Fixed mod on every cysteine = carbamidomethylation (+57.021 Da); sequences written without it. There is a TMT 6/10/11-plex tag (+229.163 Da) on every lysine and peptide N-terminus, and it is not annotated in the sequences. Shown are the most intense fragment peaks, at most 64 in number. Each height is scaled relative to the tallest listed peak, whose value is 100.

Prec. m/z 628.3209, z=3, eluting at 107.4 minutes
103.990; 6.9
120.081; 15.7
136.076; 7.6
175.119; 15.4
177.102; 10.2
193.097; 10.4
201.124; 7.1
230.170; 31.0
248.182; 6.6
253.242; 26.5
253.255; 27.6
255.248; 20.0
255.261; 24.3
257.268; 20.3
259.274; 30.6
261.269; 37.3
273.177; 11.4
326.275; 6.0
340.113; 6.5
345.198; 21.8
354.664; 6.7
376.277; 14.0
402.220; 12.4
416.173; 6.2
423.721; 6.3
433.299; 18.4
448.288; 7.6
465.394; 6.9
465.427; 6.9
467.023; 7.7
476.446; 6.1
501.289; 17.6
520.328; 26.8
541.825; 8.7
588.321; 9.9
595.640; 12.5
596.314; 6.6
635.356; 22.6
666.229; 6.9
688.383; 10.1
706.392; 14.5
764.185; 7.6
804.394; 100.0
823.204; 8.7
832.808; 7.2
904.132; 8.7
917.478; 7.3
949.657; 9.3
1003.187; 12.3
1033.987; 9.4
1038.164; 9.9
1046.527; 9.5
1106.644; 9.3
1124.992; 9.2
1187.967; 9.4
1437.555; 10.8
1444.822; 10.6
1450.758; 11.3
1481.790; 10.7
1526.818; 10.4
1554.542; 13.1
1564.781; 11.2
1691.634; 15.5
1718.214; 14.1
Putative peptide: N(deam)GVSTDIEMAN(deam)SGK [99%]
Modifications: deamidation on N1 and deamidation on N11; Explained intensity: 35%; Bonds covered: 12 of 13; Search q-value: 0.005; Taxon: Mytilus galloprovincialis; Order not shown by the fragments: T5-D6
Peak labels: 376.277 (y(1)), 433.299 (y(2)), 520.328 (y(3)), 635.356 (y(4)), 706.392 (y(5)), 345.198 (b(1)), 402.220 (b(2)), 501.289 (b(3)), 588.321 (b(4)), 804.394 (b(6)), 917.478 (b(7)), 1046.527 (b(8)), 688.383 (y(5)-H2O), 230.170 (cleaved tag)

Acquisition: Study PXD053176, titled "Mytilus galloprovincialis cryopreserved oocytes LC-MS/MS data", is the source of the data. Source organism: Mytilus galloprovincialis. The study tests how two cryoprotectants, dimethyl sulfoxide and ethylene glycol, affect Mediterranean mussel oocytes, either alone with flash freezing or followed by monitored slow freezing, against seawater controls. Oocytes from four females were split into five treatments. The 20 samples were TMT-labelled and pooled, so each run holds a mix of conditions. Recorded for this sample: material: oocytes; multiplexed conditions: seawater control, DMSO 1.5 M, ethylene glycol 1.5 M, each cryoprotectant with flash freezing or monitored slow freezing; fraction: 2. Proteins were proteolysed with trypsin. Instrument | LTQ Orbitrap Elite.